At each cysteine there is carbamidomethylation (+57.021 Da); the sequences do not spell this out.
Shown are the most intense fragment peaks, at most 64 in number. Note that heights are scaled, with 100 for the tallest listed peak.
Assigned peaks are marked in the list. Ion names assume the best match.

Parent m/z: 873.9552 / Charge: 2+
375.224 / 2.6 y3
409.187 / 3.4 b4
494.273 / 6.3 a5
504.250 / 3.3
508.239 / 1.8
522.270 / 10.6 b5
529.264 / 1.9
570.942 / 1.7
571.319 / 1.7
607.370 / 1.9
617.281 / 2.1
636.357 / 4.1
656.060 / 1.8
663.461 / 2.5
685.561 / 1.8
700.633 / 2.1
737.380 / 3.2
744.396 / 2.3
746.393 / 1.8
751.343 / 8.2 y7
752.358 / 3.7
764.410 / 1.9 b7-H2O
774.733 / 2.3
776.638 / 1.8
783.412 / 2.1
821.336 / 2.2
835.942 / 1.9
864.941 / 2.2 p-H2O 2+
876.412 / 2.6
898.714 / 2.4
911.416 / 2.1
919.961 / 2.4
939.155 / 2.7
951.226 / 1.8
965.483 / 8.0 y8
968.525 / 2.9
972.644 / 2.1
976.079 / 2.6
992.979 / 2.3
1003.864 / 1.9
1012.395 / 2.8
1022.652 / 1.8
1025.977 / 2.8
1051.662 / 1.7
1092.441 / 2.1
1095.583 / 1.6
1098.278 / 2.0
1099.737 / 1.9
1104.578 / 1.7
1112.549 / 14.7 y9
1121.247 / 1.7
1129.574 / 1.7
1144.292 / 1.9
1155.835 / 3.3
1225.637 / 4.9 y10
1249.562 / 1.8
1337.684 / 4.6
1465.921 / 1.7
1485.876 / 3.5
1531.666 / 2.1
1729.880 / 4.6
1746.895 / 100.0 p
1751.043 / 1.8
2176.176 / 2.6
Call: GFGFILFK[hydroxyisobutyryl]DSSSVEK
Estimated confidence: about even
Observed mass: 1745.896 Da

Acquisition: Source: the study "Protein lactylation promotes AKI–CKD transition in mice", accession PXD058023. The specimen is from Mus musculus. Recorded for this sample: material: kidney. The enzyme used for digestion was trypsin. Instrument = timsTOF Pro. Processing: isotope clusters collapsed and converted to charge 1; other peaks left as measured.